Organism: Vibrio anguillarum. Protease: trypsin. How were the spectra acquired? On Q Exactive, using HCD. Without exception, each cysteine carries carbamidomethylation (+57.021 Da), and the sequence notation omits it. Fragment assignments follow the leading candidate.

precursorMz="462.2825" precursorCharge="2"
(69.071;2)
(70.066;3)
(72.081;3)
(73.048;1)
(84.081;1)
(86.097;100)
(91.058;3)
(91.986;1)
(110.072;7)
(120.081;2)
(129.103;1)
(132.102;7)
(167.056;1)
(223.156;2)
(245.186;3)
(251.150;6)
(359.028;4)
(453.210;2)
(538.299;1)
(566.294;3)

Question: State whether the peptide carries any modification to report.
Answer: No, none.

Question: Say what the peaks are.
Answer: 86.10 is immonium L/I, 110.07 is immonium H, 132.10 is y_1, 223.16 is a_2, 245.19 is y_2, 251.15 is b_2, 453.21 is b_4, 538.30 is a_5, 566.29 is b_5

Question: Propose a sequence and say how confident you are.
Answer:
#1 HLSDIILL [0.99]